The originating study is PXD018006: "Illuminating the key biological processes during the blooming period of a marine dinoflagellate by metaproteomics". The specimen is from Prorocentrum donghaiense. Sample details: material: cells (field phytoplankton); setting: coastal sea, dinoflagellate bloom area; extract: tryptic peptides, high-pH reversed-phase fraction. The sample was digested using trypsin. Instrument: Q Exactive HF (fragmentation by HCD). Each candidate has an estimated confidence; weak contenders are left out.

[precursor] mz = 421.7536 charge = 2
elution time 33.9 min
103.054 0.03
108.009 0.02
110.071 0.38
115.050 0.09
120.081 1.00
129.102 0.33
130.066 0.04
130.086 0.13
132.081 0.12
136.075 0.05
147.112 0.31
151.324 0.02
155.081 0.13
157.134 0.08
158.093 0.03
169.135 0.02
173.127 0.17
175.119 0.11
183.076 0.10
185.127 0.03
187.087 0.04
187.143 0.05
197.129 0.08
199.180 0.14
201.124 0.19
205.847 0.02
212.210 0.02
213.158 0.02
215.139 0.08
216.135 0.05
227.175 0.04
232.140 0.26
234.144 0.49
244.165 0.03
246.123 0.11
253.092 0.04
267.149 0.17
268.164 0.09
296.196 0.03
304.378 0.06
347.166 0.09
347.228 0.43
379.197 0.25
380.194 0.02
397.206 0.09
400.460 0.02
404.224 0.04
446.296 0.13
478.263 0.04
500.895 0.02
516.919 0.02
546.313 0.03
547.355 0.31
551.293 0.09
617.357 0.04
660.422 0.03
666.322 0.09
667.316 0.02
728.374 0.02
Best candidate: [-17.0265]-QAITVLSK [0.99]
Modifications: cyclisation to pyroglutamate on the N-terminus
Molecular formula: C38H67N9O12
Theoretical neutral mass: 841.4909 Da
Error: +2.0 ppm
Intensity explained: 38%
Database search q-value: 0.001
Observed mass: 841.493 Da
Order not shown by the fragments: Q1-A2, I3-T4
Annotation: 147.112 (y1) | 234.144 (y2) | 347.228 (y3) | 446.296 (y4) | 660.422 (y6) | 183.076 (b2) | 397.206 (b4) | 129.102 (y1-18) | 130.086 (y1-17) | 216.135 (y2-18) | 215.139 (y4-17^2) | 379.197 (b4-18) | 478.263 (b5-18) | 155.081 (a2) | 268.164 (a3)